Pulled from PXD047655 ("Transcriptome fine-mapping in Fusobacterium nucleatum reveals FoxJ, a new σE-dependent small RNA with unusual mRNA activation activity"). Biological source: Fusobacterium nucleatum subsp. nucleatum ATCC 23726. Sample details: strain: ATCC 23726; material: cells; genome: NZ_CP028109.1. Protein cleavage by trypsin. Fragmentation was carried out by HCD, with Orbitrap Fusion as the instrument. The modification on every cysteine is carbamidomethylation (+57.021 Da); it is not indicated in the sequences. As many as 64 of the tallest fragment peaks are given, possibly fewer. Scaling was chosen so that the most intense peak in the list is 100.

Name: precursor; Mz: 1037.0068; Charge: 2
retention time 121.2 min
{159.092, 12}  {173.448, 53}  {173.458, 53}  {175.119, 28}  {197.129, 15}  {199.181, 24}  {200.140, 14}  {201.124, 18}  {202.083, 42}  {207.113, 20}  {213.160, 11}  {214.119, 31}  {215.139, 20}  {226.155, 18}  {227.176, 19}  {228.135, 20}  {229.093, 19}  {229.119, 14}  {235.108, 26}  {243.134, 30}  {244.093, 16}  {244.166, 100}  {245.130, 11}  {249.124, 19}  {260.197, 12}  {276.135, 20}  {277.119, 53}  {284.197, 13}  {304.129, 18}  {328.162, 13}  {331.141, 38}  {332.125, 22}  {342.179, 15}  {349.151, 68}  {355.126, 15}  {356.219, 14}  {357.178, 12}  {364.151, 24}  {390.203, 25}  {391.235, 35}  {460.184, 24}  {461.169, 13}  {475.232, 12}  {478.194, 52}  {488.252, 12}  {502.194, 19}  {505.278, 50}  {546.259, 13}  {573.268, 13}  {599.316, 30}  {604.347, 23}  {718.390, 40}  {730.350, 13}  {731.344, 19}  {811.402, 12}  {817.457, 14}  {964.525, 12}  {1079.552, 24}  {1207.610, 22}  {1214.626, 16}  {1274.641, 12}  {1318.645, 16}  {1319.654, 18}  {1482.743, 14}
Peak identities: 244.166 y2; 391.235 y3; 505.278 y4; 604.347 y5; 718.390 y6; 817.457 y7; 964.525 y8; 1079.552 y9; 1207.610 y10; 1482.743 y12; 202.083 b2; 349.151 b3; 478.194 b4; 226.155 y2-H2O; 488.252 y4-NH3; 1318.645 y11-NH3; 331.141 b3-H2O; 332.125 b3-NH3; 460.184 b4-H2O; 461.169 b4-NH3; 573.268 b5-H2O; 207.113 int. SF-CO; 214.119 int. VN; 215.139 int. EL-CO; 235.108 int. SF; 243.134 int. EL; 244.093 int. QD; 245.130 int. FP; 249.124 int. FE-CO; 276.135 int. FQ; 277.119 int. FE; 328.162 int. NVN; 364.151 int. SFE; 390.203 int. FEL; 475.232 int. NVNF; 1319.654 y11-NH3 M+1
Assignment: NSFELFQQDFVNVNFPK, very strong
Calculated mass: 2072.0003 Da | Matched intensity: 65% | Bond coverage: 13 of 16